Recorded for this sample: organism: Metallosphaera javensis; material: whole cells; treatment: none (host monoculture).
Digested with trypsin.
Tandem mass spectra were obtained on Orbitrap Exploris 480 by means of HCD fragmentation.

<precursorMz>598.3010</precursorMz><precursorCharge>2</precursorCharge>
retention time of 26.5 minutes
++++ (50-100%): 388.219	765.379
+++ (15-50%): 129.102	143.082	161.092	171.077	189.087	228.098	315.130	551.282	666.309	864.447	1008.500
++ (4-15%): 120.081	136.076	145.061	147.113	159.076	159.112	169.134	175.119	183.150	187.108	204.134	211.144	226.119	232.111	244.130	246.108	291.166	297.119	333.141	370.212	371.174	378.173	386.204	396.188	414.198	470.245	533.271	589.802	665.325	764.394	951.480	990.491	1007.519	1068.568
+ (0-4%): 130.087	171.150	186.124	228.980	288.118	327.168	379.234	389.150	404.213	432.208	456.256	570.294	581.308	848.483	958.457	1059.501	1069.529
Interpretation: STGSVVNYPSGK
How sure: 99%
Other possibilities: -
PTMs: none | Calculated mass: 1194.5881 Da | Precursor mass error: -0.5 ppm | Share of listed intensity explained: 58% | Stretches of unproven order: S1-T2
Ion assignments: {"129.10": "y1-H2O", "130.09": "y1-NH3", "136.08": "imm(Y)", "145.06": "internal-GS", "147.11": "y1", "159.08": "internal-TG", "161.09": "a2", "171.08": "b2-H2O", "186.12": "y2-H2O", "187.11": "y2-NH3", "189.09": "b2", "204.13": "y2", "226.12": "internal-GSV-H2O", "228.10": "b3-H2O", "244.13": "internal-GSV", "246.11": "b3", "291.17": "y3", "315.13": "b4-H2O", "333.14": "b4", "370.21": "y4-H2O", "388.22": "y4", "404.21": "a5", "414.20": "b5-H2O", "432.21": "b5", "533.27": "y5-H2O", "551.28": "y5", "665.33": "y6", "764.39": "y7", "990.49": "y10-NH3", "1007.52": "y10"}